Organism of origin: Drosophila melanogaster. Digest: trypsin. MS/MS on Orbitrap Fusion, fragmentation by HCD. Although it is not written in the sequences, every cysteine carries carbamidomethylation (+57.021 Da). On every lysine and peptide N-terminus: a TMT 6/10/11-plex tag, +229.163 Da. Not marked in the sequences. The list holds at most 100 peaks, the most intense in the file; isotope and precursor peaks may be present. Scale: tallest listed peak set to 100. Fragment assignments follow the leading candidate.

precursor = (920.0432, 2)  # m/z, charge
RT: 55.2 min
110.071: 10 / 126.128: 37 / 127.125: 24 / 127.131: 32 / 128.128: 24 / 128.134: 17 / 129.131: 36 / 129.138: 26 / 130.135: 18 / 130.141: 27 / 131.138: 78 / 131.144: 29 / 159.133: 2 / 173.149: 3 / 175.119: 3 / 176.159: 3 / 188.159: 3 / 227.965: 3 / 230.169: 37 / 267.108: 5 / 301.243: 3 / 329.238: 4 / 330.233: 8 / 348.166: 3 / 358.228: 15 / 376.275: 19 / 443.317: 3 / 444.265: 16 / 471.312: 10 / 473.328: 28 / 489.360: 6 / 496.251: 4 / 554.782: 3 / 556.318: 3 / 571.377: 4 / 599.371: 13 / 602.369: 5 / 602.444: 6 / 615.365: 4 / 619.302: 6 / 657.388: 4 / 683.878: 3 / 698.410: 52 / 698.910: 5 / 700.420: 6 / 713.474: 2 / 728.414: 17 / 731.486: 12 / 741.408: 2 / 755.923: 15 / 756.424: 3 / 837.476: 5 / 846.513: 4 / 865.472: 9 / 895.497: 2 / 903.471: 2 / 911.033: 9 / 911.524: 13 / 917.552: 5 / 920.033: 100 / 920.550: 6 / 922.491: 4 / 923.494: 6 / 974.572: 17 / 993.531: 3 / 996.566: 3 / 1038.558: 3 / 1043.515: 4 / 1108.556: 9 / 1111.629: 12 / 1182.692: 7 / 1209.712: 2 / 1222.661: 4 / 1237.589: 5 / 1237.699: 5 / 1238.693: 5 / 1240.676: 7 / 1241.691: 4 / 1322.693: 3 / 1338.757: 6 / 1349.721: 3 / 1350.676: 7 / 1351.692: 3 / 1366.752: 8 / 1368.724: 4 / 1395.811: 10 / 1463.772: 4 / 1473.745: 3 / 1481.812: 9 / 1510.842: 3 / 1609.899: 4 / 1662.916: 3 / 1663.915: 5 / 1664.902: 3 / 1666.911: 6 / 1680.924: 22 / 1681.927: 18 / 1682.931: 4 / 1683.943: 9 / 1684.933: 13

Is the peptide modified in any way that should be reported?
Yes, report deamidation on N2.

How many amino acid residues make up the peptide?
The peptide is 12 residues long.

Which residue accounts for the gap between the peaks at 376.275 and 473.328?
Measured gap 97.053 versus residue mass 97.053: a match to proline (P).

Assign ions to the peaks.
376.275 [y1]; 473.328 [y2]; 602.369 [y3]; 1182.692 [y8]; 1395.811 [y10]; 698.410 [y10(2+)]; 1510.842 [y11]; 755.923 [y11(2+)]; 329.238 [b1]; 444.265 [b2]; 657.388 [b4]; 996.566 [b7]; 1237.699 [b9]; 1366.752 [b10]; 683.878 [b10(2+)]; 1349.721 [b10-NH3]; 301.243 [a1]; 1209.712 [a9]; 1338.757 [a10]; 911.033 [precursor-H2O(2+)]; 911.524 [precursor-NH3(2+)]; 920.033 [precursor(2+)]; 230.169 [tag ion]; 126.128 [tag reporter]; 127.125 [tag reporter]; 127.131 [tag reporter]; 128.128 [tag reporter]; 128.134 [tag reporter]; 129.131 [tag reporter]; 129.138 [tag reporter]; 130.135 [tag reporter]; 130.141 [tag reporter]; 131.138 [tag reporter]; 131.144 [tag reporter]; 698.910 [y10(2+) isotope]; 756.424 [y11(2+) isotope]; 1238.693 [b9 isotope]

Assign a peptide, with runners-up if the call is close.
{"VN(deam)GRPLEQIEPK": "99%"}